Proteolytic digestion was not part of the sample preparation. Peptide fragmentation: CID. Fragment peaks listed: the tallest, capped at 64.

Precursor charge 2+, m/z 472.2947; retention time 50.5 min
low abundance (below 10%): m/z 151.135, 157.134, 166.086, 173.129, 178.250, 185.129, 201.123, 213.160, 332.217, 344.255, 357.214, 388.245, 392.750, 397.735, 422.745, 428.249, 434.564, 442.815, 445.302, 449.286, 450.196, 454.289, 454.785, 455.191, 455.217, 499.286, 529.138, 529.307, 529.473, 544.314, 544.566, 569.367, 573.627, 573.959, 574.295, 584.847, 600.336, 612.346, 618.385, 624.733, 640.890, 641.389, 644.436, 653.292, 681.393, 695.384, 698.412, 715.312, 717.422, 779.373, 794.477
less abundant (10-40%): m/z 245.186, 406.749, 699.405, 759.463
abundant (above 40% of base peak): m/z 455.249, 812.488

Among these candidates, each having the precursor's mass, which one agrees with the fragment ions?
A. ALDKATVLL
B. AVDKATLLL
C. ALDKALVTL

Select A (ALDKATVLL).

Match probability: 99%
Labelled peaks: 157.13 (a2), 173.13 (int(TV-CO)), 185.13 (b2), 201.12 (int(TV)), 213.16 (int(VL)), 245.19 (y2), 344.26 (y3), 357.21 (int(LDK)), 406.75 (b8 2+), 428.25 (b4), 445.30 (y4), 499.29 (b5), 600.34 (b6), 644.44 (y6), 681.39 (b7-H2O), 699.41 (b7), 759.46 (y7), 794.48 (b8-H2O), 812.49 (b8)